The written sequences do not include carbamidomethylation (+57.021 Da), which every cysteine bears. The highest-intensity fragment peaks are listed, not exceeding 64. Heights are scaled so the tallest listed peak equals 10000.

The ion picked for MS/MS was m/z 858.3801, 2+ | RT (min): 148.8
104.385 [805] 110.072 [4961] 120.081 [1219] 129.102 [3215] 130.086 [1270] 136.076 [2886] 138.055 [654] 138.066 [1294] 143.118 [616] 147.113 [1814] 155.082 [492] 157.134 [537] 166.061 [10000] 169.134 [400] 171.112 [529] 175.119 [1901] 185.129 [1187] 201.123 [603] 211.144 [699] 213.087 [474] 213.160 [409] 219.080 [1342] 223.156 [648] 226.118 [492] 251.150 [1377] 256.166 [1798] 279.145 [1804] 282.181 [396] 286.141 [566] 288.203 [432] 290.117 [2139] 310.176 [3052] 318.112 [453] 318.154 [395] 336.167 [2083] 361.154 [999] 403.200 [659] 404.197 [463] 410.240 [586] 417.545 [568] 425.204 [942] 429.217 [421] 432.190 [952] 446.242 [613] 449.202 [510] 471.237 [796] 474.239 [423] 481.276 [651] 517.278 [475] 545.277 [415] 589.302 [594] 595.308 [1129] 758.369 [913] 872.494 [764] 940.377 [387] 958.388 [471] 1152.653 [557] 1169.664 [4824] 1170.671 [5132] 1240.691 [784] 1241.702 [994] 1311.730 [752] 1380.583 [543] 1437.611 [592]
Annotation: 147.113 [y1+ +K], 310.176 [y2+ +Y], 425.204 [y3+ +D], 595.308 [y5+ +GI], 758.369 [y6+ +Y], 1380.583 [y11+], 1437.611 [y12+ +G], 166.061 [b1+ +(+27.99)-H], 279.145 [b2+ +I], 336.167 [b3+ +G], 958.388 [b8+], 129.102 [y1-H2O+], 130.086 [y1-NH3+], 318.154 [b3-H2O+], 940.377 [b8-H2O+], 138.066 [a1+], 251.150 [a2+], 143.118 [int. IG-CO], 171.112 [int. IG], 286.141 [int. GID], 449.202 [int. IGYD], 110.072 [imm. H], 136.076 [imm. Y]
Putative IDs:
1) (+27.99)-HIGYDNTEYGIDYK, probability 90%
Modified residues: formylation on the N-terminus | Chemical formula: C77H106N18O27 | Precursor error: -1.1 ppm | Share of listed intensity explained: 51% | Protein: S-adenosylmethionine synthase (metK, Q7WQX8) | Precursor neutral mass: 1714.746 Da | Order taken from the database: Y4-E8, G10-I11

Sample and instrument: Taxon: Bordetella bronchiseptica. enzyme=trypsin. Acquisition was done on Q Exactive.